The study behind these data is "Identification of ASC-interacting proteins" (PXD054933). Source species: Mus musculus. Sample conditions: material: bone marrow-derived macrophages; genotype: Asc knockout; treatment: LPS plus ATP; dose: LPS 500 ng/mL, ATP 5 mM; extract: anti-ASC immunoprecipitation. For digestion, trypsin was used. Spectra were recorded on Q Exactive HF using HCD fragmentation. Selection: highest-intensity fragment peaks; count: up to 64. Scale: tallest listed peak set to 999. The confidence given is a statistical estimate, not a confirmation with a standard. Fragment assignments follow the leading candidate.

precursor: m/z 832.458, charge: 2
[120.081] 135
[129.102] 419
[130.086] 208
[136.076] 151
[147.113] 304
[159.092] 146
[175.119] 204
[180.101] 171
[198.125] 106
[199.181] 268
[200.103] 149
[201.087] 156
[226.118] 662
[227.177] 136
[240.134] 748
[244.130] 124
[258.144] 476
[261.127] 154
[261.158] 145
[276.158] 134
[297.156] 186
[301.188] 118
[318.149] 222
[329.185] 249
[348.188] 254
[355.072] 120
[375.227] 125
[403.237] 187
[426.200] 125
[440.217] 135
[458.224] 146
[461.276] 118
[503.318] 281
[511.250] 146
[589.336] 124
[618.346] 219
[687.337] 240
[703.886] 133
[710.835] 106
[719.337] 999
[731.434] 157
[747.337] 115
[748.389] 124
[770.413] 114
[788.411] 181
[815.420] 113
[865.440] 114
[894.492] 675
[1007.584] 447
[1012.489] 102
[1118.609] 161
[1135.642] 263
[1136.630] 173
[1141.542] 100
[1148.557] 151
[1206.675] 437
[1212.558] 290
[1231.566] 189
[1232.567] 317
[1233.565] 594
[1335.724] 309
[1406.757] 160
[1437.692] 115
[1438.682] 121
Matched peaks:
y1 +K: 147.113
y2 +E: 276.158
y3 +V: 375.227
y4 +K: 503.318
y5 +D: 618.346
y6 +L: 731.434
y7 +Y: 894.492
y8 +I: 1007.584
y9 +Q: 1135.642
y10 +A: 1206.675
y11 +E: 1335.724
y12 +A: 1406.757
y12^2: 703.886
b3 +GSL: 258.144
b4 +A: 329.185
b5 +E: 458.224
b8 +AQI: 770.413
y1-H2O: 129.102
y1-NH3: 130.086
y9-NH3: 1118.609
b3-H2O: 240.134
b5-H2O: 440.217
b6-H2O: 511.250
a4: 301.188
int(AQ): 200.103
int(AE): 201.087
int(DK): 244.130
Y immonium: 136.076
Likeliest peptide: GSLAEAQIYLDKVEK (fairly confident)
Modified residues: none; Elemental formula: C74H122N18O25; Calculated monoisotopic mass: 1662.8829 Da; Explained intensity: 48%; Backbone bonds with an ion: 12 of 14; Protein match: Antiviral innate immune response effector IFIT1 (Ifit1, Q64282); Residues whose order the peaks leave open: G1-L3
Looks chimeric with: LLPQAEM(ox)FEQLSNK/2 at m/z 832.42, with b2 227.177, y2 261.158, y3 348.188, y4 461.276, y5 589.336, y7 865.440, y8 1012.489, y10 1212.558